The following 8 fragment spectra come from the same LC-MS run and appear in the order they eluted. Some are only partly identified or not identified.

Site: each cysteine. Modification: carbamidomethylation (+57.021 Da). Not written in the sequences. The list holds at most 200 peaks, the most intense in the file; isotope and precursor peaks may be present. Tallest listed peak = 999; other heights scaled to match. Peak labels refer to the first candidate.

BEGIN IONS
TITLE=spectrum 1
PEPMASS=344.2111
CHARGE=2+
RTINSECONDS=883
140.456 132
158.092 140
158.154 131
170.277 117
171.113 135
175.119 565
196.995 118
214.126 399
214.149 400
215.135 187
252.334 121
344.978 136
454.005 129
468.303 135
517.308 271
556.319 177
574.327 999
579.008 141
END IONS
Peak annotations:
175.119,y1 +R
517.308,y5
574.327,y6 +G
171.113,b2 +IG
158.092,y1-NH3
556.319,y6-H2O
Peptide candidates: {"IGSLAAR": "60%"}

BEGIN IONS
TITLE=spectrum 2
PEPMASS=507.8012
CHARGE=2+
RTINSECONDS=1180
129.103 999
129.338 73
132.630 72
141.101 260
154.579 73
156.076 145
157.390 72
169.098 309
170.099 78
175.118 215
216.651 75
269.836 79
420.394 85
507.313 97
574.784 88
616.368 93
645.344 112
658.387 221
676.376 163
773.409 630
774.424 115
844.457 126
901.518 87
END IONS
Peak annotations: none
Peptide candidates: no peptide assigned

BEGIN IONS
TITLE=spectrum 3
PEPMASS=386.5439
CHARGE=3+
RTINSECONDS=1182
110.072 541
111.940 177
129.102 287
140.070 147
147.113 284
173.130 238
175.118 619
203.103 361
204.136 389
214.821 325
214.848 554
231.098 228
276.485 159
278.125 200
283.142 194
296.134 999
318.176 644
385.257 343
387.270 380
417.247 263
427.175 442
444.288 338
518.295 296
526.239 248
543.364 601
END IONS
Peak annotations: none
Peptide candidates: unidentified
Several fragments fit a peptide of similar m/z: SAHMVLTVNGK, 3+, precursor 386.21. Ions: y1 147.113, y2 204.136, b3 296.134, y3 318.176, y4 417.247, b4 427.175, y5 518.295

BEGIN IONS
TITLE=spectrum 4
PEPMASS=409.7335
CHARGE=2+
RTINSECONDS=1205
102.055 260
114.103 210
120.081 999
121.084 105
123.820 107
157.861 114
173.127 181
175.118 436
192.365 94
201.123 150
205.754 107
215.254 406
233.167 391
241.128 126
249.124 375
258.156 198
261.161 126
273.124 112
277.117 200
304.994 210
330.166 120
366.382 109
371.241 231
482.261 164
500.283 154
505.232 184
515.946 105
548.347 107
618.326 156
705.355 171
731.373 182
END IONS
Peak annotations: none
Peptide candidates: unknown

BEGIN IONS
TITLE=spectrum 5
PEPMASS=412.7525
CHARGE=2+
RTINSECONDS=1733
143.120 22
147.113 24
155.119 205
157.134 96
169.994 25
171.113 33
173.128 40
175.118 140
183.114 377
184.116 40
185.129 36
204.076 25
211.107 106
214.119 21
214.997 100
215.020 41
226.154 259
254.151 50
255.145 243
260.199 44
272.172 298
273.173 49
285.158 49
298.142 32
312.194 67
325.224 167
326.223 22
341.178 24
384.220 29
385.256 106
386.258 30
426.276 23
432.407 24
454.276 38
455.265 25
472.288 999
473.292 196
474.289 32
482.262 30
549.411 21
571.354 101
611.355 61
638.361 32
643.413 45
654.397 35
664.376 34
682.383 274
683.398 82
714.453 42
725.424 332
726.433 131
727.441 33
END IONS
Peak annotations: none
Peptide candidates: none found

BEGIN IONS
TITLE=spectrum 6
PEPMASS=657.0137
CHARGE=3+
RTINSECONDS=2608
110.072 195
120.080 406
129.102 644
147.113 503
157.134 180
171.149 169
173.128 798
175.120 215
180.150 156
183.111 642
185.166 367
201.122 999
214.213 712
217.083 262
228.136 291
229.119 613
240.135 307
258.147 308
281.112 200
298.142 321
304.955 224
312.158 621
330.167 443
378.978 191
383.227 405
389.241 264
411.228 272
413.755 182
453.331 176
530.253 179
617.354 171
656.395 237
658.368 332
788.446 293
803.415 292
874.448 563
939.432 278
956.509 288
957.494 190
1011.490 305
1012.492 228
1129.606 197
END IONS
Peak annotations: none
Peptide candidates: no reliable match

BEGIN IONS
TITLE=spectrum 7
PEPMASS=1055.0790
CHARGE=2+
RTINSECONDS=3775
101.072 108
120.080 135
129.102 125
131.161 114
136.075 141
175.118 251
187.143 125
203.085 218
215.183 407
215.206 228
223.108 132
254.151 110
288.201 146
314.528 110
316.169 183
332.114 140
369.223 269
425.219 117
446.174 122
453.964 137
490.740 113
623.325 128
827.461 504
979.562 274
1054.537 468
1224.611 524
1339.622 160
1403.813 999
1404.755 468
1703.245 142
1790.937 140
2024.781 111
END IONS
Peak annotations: none
Peptide candidates: unassigned

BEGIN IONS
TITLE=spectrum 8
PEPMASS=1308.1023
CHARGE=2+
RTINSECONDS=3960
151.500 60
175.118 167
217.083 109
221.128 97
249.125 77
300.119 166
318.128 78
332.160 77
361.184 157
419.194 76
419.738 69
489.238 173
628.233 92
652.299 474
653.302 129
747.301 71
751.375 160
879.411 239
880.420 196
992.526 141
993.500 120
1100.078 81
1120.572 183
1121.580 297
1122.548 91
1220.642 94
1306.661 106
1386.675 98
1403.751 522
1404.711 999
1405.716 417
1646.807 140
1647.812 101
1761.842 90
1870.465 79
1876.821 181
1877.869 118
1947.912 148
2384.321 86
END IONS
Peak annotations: none
Peptide candidates: unassigned
Several fragments fit a peptide of similar m/z: SETFTTADDNQPSVQIQVYQGER, 2+, precursor 1307.11. Ions: y1 175.118, b2 217.083, b3 318.128, y3 361.184, y4 489.238, y6 751.375, y9 1120.572

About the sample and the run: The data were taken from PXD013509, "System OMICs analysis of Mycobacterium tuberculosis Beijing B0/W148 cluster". Sample source (organism): Mycobacterium tuberculosis. Conditions of this sample: material: cells; medium: Middlebrook 7H9 with OADC; extract: whole-cell lysate, in-gel trypsin digest. The digesting enzyme was trypsin. The peptides were measured on Q Exactive.